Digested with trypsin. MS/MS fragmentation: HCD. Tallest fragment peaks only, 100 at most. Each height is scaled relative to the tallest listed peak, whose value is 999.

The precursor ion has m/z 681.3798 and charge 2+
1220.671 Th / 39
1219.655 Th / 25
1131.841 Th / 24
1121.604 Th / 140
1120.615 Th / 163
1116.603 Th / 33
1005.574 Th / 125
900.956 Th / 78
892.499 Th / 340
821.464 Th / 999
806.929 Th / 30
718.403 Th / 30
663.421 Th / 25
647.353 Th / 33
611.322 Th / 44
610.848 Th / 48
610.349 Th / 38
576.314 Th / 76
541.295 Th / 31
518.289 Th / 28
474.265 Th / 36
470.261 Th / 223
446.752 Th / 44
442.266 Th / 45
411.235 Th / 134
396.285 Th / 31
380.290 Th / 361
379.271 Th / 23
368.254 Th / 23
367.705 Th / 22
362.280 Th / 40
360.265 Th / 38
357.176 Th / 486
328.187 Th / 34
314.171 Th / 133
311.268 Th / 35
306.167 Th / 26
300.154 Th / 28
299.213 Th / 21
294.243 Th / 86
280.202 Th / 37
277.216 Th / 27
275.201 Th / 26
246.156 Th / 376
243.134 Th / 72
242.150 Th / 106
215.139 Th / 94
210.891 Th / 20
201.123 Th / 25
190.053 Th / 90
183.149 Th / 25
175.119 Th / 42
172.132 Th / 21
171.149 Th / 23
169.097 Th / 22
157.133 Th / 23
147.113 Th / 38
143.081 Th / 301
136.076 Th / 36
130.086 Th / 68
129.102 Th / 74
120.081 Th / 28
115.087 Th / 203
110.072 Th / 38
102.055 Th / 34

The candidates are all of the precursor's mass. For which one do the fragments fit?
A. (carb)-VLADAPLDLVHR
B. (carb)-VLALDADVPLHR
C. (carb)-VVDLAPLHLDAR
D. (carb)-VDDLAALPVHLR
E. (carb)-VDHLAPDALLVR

Answer: C ((carb)-VVDLAPLHLDAR).

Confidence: very strong, 99%
Assignments:
110.07,H immonium
115.09,a1
143.08,b1
169.10,internal AP
175.12,y1
242.15,b2
246.16,y2
300.15,internal DLA
328.19,internal VDL
357.18,b3
411.24,y7^2
442.27,a4
446.75,y8^2
470.26,b4
474.27,y4
541.30,b5
576.31,internal PLHLD
610.35,y11^2
610.85,y11^2 13C
611.32,y5
647.35,internal PLHLDA
821.46,y7
892.50,y8
1005.57,y9
1116.60,b10
1120.62,y10